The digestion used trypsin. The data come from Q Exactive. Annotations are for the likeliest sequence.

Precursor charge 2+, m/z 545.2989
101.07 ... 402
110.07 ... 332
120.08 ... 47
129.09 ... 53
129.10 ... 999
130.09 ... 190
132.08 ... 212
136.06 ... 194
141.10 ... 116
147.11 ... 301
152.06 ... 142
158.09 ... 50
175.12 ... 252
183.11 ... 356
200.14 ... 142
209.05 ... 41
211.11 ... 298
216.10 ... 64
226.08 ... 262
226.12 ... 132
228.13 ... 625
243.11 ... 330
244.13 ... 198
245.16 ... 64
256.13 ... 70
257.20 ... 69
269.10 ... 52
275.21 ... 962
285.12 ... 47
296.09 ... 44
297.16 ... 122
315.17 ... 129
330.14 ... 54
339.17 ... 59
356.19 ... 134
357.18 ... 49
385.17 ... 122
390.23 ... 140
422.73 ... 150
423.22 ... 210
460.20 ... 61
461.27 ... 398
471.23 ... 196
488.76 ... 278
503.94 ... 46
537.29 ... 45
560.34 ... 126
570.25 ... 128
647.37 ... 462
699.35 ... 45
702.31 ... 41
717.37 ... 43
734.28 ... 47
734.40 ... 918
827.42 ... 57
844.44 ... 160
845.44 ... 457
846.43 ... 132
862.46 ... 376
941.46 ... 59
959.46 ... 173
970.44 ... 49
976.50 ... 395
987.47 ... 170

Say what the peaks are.
- 101.07: Q immonium
- 129.10: y1-H2O+
- 130.09: y1-NH3+
- 147.11: y1+
- 200.14: a2+
- 211.11: b2-NH3+
- 216.10: int(QS)
- 228.13: b2+
- 243.11: int(NQ)
- 244.13: int(DK)
- 257.20: y2-H2O+
- 275.21: y2+
- 315.17: int(ADK)
- 330.14: int(NQS)
- 339.17: b3-NH3+
- 356.19: b3+
- 390.23: y3+
- 422.73: y8-H2O++
- 423.22: y8-NH3++
- 461.27: y4+
- 488.76: y9++
- 560.34: y5+
- 647.37: y6+
- 734.40: y7+
- 845.44: y8-NH3+
- 862.46: y8+
- 976.50: y9+

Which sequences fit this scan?
INQSSVADKK
Reliability: secure

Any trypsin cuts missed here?
1, located after K9.